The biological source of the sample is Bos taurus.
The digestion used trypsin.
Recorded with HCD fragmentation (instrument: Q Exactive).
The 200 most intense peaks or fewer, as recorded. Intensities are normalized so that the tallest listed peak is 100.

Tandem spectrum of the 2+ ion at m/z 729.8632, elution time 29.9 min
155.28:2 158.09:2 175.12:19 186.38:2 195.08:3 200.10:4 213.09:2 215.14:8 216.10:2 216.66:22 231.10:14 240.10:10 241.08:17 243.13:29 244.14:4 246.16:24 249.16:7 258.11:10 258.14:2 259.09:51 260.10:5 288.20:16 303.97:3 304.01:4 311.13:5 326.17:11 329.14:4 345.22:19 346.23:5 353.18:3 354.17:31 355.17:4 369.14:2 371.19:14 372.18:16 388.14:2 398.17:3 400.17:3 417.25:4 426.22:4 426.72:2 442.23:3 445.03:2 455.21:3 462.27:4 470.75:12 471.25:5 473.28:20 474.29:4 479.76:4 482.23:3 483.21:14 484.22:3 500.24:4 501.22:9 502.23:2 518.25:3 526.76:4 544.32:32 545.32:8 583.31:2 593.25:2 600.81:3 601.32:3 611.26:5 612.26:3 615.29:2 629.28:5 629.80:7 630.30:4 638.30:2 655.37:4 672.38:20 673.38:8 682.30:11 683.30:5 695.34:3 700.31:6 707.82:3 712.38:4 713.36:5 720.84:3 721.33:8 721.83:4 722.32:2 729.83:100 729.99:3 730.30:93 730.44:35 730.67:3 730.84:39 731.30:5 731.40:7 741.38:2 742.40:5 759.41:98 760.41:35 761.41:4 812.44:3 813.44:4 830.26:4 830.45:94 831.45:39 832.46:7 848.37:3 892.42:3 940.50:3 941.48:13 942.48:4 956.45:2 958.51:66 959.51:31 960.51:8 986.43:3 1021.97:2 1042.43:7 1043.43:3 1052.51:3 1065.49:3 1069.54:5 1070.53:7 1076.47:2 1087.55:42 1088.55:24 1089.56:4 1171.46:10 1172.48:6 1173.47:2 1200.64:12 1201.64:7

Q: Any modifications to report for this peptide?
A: No modifications to list.

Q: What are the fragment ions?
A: 158.09 [y(1)-17]; 175.12 [y(1)]; 200.10 [QA internal]; 215.14 [EL-28 internal]; 216.10 [SQ internal]; 231.10 [a(2)]; 240.10 [EQ-18 internal]; 241.08 [b(2)-18]; 243.13 [EL internal]; 244.14 [EL internal iso1]; 246.16 [y(2)]; 258.11 [EQ internal]; 259.09 [b(2)]; 260.10 [b(2) iso1]; 311.13 [EQA-18 internal]; 329.14 [EQA internal]; 345.22 [y(3)]; 346.23 [y(3) iso1]; 353.18 [LEQ-18 internal]; 354.17 [b(3)-18]; 355.17 [b(3)-18 iso1]; 371.19 [LEQ internal]; 372.18 [b(3)]; 442.23 [LEQA internal]; 470.75 [y(9)-18^2+]; 471.25 [y(9)-18^2+ iso1]; 473.28 [y(4)]; 474.29 [y(4) iso1]; 479.76 [y(9)^2+]; 483.21 [b(4)-18]; 500.24 [ELEQ internal]; 501.22 [b(4)]; 544.32 [y(5)]; 545.32 [y(5) iso1]; 600.81 [y(11)^2+]; 601.32 [y(11)^2+ iso1]; 611.26 [b(5)-18]; 612.26 [b(5)-18 iso1]; 629.28 [b(5)]; 672.38 [y(6)]; 682.30 [b(6)-18]; 683.30 [b(6)-18 iso1]; 700.31 [b(6)]; 759.41 [y(7)]; 760.41 [y(7) iso1]; 761.41 [y(7) iso2]; 812.44 [y(8)-18]; 830.45 [y(8)]; 831.45 [y(8) iso1]; 832.46 [y(8) iso2]; 940.50 [y(9)-18]; 941.48 [y(9)-17]; 942.48 [y(9)-17 iso1]; 958.51 [y(9)]; 959.51 [y(9) iso1]; 960.51 [y(9) iso2]; 1069.54 [y(10)-18]; 1070.53 [y(10)-17]; 1087.55 [y(10)]; 1088.55 [y(10) iso1]; 1089.56 [y(10) iso2]; 1200.64 [y(11)]; 1201.64 [y(11) iso1]

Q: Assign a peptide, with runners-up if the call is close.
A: EELEQASQAQVAR (0.99)